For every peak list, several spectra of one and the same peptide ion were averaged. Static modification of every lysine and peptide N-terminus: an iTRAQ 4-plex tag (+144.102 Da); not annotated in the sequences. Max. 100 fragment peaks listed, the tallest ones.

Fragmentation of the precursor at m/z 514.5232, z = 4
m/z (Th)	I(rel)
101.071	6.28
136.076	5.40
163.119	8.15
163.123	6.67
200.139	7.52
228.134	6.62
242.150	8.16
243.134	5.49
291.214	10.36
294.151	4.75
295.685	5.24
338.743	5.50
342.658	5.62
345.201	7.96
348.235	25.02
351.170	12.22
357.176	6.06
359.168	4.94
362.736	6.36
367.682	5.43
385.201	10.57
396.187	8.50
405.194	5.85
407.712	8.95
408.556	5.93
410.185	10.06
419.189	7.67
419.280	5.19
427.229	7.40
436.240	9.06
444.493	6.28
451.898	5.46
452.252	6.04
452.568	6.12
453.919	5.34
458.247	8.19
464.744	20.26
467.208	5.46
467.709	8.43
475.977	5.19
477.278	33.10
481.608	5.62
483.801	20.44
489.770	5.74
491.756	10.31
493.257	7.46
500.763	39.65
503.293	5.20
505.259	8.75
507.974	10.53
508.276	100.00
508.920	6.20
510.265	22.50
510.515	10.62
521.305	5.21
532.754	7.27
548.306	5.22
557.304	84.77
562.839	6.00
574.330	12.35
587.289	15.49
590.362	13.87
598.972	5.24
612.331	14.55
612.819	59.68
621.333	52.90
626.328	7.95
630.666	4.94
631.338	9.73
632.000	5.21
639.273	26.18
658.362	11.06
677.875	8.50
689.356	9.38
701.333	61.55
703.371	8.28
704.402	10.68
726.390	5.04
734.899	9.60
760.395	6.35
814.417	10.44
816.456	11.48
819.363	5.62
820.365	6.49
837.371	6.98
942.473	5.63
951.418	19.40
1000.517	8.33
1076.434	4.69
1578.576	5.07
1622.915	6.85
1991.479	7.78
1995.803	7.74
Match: AQNENIQIENVHTEK
Chance of being right: 0.99
Elemental formula: C81[13C]6H143N25[15N]2O30; Matched intensity: 44%; Cleavages seen: 10 of 14
Fragment assignments: 291.21 y1, 521.31 y3, 658.36 y4, 436.24 y6^2, 1000.52 y7, 500.76 y7^2, 557.30 y8^2, 621.33 y9^2, 677.88 y10^2, 452.25 y10^3, 734.90 y11^2, 458.25 b3, 587.29 b4, 701.33 b5, 814.42 b6, 942.47 b7, 503.29 y3-H2O, 491.76 y7-H2O^2, 612.33 y9-H2O^2, 612.82 y9-NH3^2, 726.39 y11-NH3^2, 510.27 precursor-NH3^4, 200.14 internal NI-CO, 228.13 internal NI, 242.15 internal IQ, 243.13 internal IE, 357.18 internal ENI, 101.07 immonium Q, 510.52 precursor-NH3^4 isotope

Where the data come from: Taxonomy: Plasmodium falciparum. Fragmentation type: HCD.